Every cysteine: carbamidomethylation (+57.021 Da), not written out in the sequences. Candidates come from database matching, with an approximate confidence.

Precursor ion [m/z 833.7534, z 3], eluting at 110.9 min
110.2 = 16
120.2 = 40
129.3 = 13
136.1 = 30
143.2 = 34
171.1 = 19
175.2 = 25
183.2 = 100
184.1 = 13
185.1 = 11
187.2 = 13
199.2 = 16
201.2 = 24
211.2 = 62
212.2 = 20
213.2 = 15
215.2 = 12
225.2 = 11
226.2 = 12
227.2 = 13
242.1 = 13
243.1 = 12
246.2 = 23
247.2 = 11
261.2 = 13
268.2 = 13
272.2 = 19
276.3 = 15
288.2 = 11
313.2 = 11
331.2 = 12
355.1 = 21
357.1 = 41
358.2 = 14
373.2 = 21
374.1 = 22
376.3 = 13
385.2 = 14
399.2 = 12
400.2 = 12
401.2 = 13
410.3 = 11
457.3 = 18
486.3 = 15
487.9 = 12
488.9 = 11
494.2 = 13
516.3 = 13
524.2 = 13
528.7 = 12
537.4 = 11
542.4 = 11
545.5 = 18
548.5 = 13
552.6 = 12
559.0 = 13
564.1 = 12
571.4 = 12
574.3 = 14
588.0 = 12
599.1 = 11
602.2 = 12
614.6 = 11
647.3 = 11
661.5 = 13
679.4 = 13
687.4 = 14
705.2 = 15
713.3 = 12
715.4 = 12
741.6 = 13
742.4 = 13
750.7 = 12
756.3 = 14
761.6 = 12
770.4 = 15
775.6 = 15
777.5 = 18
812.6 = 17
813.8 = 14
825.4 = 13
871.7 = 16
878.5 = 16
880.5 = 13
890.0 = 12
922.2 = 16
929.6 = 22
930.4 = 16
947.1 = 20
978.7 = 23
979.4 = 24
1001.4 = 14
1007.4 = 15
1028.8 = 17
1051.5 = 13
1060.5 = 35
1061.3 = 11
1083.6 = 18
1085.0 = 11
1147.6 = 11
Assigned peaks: {"175.2": "y1", "288.2": "y2", "401.2": "y3", "548.5": "y4", "647.3": "y5", "1147.6": "y9", "978.7": "y16 2+", "1060.5": "y17 2+", "171.1": "b2", "268.2": "b3", "750.7": "b13 2+", "143.2": "a2", "110.2": "imm(H)", "120.2": "imm(F)", "136.1": "imm(Y)"}
Call: GLPLYNTDMSFIFSHEVM(+15.99)LLR (0.99)
Modifications: oxidation on M18
Formula: C114H175N27O32S2
Theoretical neutral mass: 2498.2338 Da
Precursor mass error: +1.8 ppm
Cleavages seen: 11 of 20
Precursor neutral mass: 2498.238 Da
Residues whose order the peaks leave open: G1-L2, N6-I12, S14-E16

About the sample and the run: The specimen is from Salmonella phage SPN3US. Experimental condition: material: cells; medium: M9CA medium with glucose. Peptides were produced with trypsin as the protease. The instrument was Orbitrap Fusion Lumos. Fragment tolerance: 0.5 m/z.